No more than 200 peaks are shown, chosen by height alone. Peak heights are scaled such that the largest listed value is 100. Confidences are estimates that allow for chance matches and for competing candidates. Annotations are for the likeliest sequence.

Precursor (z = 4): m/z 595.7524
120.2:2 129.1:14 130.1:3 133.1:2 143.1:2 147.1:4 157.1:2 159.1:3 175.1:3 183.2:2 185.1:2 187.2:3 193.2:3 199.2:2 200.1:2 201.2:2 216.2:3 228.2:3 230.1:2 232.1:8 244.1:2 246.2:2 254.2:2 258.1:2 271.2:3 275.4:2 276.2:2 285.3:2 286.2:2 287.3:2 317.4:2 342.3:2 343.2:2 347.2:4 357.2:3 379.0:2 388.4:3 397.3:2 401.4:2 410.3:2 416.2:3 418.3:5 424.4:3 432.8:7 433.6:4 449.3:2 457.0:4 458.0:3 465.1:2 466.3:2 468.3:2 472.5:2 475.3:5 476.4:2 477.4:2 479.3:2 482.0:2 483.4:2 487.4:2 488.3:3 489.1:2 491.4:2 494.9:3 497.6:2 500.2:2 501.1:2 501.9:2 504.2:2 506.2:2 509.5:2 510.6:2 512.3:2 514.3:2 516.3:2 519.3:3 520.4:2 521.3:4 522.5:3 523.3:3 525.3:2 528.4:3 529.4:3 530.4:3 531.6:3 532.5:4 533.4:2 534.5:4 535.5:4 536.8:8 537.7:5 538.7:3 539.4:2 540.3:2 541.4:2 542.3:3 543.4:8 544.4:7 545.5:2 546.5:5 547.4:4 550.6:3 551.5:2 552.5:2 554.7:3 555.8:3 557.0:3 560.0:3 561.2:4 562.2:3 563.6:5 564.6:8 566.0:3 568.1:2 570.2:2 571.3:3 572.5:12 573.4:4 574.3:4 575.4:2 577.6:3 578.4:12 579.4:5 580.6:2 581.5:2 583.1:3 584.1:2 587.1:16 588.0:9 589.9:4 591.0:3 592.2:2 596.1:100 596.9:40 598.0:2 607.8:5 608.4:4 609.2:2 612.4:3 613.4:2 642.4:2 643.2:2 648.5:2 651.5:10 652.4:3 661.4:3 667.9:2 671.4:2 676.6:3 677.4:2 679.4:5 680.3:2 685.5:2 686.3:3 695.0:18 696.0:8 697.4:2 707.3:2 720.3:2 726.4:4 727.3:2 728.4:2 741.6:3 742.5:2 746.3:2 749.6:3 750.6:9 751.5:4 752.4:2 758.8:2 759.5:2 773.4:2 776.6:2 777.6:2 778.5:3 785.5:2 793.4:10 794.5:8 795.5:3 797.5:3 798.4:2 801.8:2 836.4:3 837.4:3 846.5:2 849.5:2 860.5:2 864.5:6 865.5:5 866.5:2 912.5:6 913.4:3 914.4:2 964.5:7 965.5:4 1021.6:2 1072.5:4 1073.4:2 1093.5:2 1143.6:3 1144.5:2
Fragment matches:
175.1: y1
232.1: y2
347.2: y3
475.3: y4
612.4: y5
726.4: y6
797.5: y7
912.5: y8
1072.5: y9
536.8: y9 2+
1143.6: y10
572.5: y10 2+
607.8: y11 2+
651.5: y12 2+
695.0: y13 2+
271.2: b2
418.3: b3
578.4: b4
679.4: b5
793.4: b6
864.5: b7
432.8: b7 2+
120.2: imm. F
579.4: b4 13C
680.3: b5 13C
727.3: y6 13C
913.4: y8 13C
1073.4: y9 13C
1144.5: y10 13C
Best match: NRFC(cam)TNAQSSAAC(cam)DANHQDGR - 99%
Modified residues: carbamidomethylation on C4 and carbamidomethylation on C13
Formula: C91H142N36O36S2
Species: Exaiptasia diaphana
Residues the ladder does not order: N1-R2

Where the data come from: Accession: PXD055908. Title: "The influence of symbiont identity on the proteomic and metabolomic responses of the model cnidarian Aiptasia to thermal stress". The biological material was derived from Exaiptasia diaphana. Sample conditions: material: host tissue fraction (symbionts removed). Digestion enzyme: trypsin. The instrument was Orbitrap Fusion Lumos, and the fragmentation method was HCD. Fragments were measured at unit resolution, so match them within 0.5 m/z.